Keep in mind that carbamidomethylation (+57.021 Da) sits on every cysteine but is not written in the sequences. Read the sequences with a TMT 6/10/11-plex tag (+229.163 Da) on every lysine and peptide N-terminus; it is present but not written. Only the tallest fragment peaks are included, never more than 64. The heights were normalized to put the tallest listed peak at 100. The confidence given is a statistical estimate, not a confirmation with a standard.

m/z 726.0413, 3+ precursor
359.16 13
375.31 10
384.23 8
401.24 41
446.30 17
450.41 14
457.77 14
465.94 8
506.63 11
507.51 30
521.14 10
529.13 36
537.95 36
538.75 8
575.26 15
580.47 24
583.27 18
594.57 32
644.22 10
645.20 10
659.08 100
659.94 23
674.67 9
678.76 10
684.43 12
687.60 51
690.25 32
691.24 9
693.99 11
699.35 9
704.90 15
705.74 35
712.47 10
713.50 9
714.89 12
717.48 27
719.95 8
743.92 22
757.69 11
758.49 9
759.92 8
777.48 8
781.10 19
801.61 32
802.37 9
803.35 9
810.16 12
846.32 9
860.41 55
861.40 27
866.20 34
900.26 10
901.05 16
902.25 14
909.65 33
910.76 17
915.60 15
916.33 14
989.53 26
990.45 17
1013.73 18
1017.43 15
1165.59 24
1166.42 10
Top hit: ISHSLYSGIEGLDESPSR, firm
Chemical formula: C91[13C]4H151N24[15N]O33 | Precursor error: +0.5 ppm | Explained intensity: 54% | Protein: Partitioning defective 3 homolog (PARD3, Q8TEW0) | Residues: 714-731 | Species: Homo sapiens | Order not shown by the fragments: I1-S2, H3-L5, P16-R18
Matched peaks: 659.08 [b10 2+], 860.41 [y8], 687.60 [b11 2+], 537.95 [b8 2+], 705.74 [y13 2+], 866.20 [b14 2+], 909.65 [b15 2+], 801.61 [b13 2+], 594.57 [b9 2+], 690.25 [y6], 861.40 [y8 isotope], 989.53 [y9], 580.47 [y11 2+], 743.92 [b12 2+], 583.27 [y16 3+], 990.45 [y9 isotope], 446.30 [y4], 575.26 [y5], 1017.43 [b7], 359.16 [y3], 691.24 [y6 isotope], 384.23 [b5 2+], 465.94 [b6 2+], 719.95 [prec-H2O 3+]

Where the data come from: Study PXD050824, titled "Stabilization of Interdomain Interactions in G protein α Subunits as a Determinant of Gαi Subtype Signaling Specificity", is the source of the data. Derived from Homo sapiens. Proteins were subjected to digestion with trypsin. How were the spectra acquired? On Orbitrap Fusion, using CID. Fragment m/z values are accurate only to about 0.5.